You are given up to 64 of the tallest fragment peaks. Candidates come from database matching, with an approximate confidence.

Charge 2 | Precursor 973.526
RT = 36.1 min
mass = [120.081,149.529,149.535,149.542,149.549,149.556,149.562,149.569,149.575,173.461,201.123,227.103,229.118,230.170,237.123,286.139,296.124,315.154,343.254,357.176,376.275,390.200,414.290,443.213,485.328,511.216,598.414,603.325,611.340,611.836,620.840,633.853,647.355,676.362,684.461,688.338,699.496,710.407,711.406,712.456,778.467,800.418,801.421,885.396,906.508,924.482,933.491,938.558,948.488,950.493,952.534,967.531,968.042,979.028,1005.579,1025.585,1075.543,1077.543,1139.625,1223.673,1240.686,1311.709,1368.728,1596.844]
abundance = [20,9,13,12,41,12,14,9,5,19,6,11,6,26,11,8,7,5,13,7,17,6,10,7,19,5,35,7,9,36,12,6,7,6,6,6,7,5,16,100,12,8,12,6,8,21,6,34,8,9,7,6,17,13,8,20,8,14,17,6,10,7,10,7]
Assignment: (tmt)-LAALNPESNTAGLDIFA
Reliability: confident
Also possible: -
Formula: C84[13C]4H141N20[15N]O28
Theoretical neutral mass: 1945.0359 Da
Intensity explained: 42%
Backbone bonds with an ion: 13 of 16
Neutral mass: 1945.037 Da
Termini: one end was not made by the enzyme
Peak identities:
  237.123 y2
  343.254 b1
  414.290 b2
  485.328 b3
  598.414 b4
  712.456 b5
  938.558 b7
  1025.585 b8
  1139.625 b9
  1240.686 b10
  1311.709 b11
  1368.728 b12
  1596.844 b14
  684.461 a5
  286.139 int GLD
  357.176 int AGLD
  120.081 F immonium
  230.170 intact tag

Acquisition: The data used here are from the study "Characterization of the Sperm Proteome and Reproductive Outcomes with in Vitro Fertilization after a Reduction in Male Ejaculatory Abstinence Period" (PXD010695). The analysed material came from Homo sapiens. Experimental condition: material: sperm from semen; clinical group: normal. Digestion was done with trypsin. Peptides were fragmented with HCD and the spectra were recorded on Orbitrap Fusion.